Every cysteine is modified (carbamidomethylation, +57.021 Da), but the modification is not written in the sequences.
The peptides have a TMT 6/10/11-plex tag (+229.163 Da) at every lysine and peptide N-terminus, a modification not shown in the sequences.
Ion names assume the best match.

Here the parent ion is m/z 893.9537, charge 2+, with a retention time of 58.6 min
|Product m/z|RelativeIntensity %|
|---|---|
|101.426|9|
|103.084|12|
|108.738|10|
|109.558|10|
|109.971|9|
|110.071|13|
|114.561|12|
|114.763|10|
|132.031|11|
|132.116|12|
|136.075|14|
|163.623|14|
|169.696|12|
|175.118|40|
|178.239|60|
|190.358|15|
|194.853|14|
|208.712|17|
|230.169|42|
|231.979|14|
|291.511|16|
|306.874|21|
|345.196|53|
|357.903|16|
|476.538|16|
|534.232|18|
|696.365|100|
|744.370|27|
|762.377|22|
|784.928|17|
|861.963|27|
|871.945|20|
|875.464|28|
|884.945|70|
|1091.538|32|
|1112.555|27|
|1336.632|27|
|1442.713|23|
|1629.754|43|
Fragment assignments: 175.118 = y1 +R; 696.365 = y6; 1112.555 = y10; 1442.713 = y13 +TQT; 345.196 = b1 +D; 762.377 = b5; 875.464 = b6 +I; 1091.538 = b8 +TD; 1336.632 = b11 +SSA; 744.370 = b5-H2O; 884.945 = parent-H2O^2; 136.075 = immonium Y; 230.169 = whole tag
ID: DTQTSITDSSALYR
Match confidence: very high, 99%
Mods: only the fixed ones; Formula: C72[13C]4H124N19[15N]O29; Calculated mass: 1785.8948 Da; Precursor mass error: -1.1 ppm; Intensity explained: 53%; Cleavages seen: 7 of 13; Protein's organism: Felis catus; Residues whose order the peaks leave open: T2-T4, T7-D8, S9-A11, L12-Y13

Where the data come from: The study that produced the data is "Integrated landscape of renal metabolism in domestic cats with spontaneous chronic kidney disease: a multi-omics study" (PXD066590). The origin of the sample is Felis catus. Conditions of this sample: material: kidney cortex. Protein cleavage by trypsin. Instrument = Orbitrap Fusion Lumos.